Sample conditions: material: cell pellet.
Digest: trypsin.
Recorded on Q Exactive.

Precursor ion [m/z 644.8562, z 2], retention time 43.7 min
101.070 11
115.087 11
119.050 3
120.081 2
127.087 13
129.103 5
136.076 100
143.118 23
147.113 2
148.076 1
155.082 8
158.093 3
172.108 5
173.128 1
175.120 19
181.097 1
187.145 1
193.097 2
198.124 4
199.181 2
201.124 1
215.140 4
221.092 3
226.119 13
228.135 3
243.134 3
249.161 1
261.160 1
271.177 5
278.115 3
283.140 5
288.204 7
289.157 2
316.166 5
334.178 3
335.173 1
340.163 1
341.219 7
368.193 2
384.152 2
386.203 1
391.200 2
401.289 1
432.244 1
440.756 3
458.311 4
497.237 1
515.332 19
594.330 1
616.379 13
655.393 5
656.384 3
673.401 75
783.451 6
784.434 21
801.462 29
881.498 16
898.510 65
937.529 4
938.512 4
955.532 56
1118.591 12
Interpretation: GLYGPQGTGGIIR
Certainty: confident, 99%
Formula: C57H93N17O17 | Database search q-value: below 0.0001 | Order not shown by the fragments: G1-L2
Fragment assignments:
101.070 11 immonium Q
115.087 11 n/a
119.050 3 n/a
120.081 2 n/a
127.087 13 int GP-CO
129.103 5 n/a
136.076 100 immonium Y
143.118 23 a_2
147.113 2 n/a
148.076 1 n/a
155.082 8 int GP
158.093 3 y_1-NH3
172.108 5 n/a
173.128 1 n/a
175.120 19 y_1
181.097 1 n/a
187.145 1 n/a
193.097 2 int YG-CO
198.124 4 int PQ-CO
199.181 2 n/a
201.124 1 n/a
215.140 4 n/a
221.092 3 int YG
226.119 13 int PQ
228.135 3 int GGI
243.134 3 n/a
249.161 1 n/a
261.160 1 n/a
271.177 5 y_2-NH3
278.115 3 n/a
283.140 5 int GPQ
288.204 7 y_2
289.157 2 n/a
316.166 5 b_3-H2O
334.178 3 b_3
335.173 1 n/a
340.163 1 int GPQG
341.219 7 int GGII
368.193 2 n/a
384.152 2 n/a
386.203 1 n/a
391.200 2 b_4
401.289 1 y_3
432.244 1 n/a
440.756 3 y_9-H2O(2+)
458.311 4 y_4
497.237 1 n/a
515.332 19 y_5
594.330 1 n/a
616.379 13 y_6
655.393 5 y_7-H2O
656.384 3 n/a
673.401 75 y_7
783.451 6 y_8-H2O
784.434 21 y_8-NH3
801.462 29 y_8
881.498 16 n/a
898.510 65 y_9
937.529 4 y_10-H2O
938.512 4 y_10-NH3
955.532 56 y_10
1118.591 12 y_11